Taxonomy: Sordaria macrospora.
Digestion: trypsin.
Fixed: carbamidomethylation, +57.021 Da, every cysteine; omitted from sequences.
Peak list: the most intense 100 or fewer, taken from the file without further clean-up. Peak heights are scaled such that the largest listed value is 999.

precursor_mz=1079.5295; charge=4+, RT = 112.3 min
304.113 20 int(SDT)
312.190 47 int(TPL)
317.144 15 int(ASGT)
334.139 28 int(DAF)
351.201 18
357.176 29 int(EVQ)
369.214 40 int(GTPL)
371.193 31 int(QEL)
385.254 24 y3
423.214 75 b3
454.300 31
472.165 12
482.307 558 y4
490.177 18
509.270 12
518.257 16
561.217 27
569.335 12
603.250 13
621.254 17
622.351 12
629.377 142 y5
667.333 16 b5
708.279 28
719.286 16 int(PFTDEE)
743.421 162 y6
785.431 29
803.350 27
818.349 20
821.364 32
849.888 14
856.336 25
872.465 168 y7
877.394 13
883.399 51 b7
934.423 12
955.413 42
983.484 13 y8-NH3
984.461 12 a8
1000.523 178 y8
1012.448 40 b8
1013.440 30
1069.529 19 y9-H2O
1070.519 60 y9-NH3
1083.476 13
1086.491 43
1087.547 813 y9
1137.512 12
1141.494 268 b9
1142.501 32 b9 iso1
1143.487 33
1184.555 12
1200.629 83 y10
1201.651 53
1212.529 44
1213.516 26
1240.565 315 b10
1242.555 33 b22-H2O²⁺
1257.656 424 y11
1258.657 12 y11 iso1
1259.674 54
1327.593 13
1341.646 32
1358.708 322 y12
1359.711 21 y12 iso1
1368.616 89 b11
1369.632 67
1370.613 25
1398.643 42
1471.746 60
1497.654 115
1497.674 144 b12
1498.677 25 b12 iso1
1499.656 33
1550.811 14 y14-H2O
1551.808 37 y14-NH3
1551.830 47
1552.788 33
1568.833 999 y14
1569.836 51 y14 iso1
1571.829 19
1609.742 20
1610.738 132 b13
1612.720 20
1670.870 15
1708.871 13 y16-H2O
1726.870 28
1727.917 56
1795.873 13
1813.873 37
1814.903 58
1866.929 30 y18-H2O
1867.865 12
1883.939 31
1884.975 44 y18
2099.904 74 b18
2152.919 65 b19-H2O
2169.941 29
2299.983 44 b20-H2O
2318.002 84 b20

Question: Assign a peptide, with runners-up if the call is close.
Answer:
#1 WVHPFTDEEVQELSDTADAFIASGTPLTGISQENFPLPR (confident)

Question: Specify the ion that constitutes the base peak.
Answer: The peak at m/z 1568.833 is y14: the last 14 residues (PLTGISQENFPLPR), charge 1+.

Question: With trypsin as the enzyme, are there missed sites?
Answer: No, none.

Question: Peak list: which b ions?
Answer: b3, b5, b7, b8, b9, b10, b11, b12, b13, b18 and b20.